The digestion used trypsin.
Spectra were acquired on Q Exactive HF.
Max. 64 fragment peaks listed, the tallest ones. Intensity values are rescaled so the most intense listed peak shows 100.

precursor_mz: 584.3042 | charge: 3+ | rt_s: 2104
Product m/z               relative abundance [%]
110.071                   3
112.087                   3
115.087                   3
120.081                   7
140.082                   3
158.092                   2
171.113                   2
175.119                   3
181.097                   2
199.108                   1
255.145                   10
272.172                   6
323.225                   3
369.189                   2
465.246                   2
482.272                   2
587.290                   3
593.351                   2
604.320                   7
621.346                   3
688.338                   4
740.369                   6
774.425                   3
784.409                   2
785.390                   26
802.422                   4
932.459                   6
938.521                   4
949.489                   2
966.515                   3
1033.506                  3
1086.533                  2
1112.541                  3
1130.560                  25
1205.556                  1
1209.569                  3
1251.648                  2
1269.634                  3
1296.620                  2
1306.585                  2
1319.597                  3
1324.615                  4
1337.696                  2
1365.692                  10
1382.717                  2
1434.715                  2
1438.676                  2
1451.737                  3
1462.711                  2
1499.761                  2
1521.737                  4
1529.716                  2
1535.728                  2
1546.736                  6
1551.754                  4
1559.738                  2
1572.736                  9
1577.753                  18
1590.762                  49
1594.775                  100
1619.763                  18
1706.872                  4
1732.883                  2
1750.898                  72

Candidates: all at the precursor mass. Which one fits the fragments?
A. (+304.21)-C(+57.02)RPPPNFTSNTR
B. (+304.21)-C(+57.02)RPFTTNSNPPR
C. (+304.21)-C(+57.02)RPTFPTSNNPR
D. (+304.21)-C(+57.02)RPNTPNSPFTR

Selected: C, (+304.21)-C(+57.02)RPTFPTSNNPR. A count of matched b and y ions gives 5 for A, 9 for B, 14 for C and 5 for D.

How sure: 0.99
Identified fragments:
m/z 112.087: R-NH3 immonium
m/z 120.081: F immonium
m/z 158.092: y1-NH3
m/z 175.119: y1
m/z 255.145: y2-NH3
m/z 272.172: y2
m/z 369.189: y3-NH3
m/z 465.246: b1
m/z 587.290: y5
m/z 593.351: a2
m/z 604.320: b2-NH3
m/z 621.346: b2
m/z 688.338: y6
m/z 740.369: b10++
m/z 785.390: y7
m/z 802.422: b4-NH3
m/z 932.459: y8
m/z 938.521: a5
m/z 949.489: b5-NH3
m/z 966.515: b5
m/z 1033.506: y9
m/z 1112.541: y10-H2O
m/z 1130.560: y10
m/z 1251.648: b8
m/z 1269.634: y11-NH3
m/z 1337.696: a9
m/z 1365.692: b9
m/z 1462.711: b10-NH3
m/z 1750.898: precursor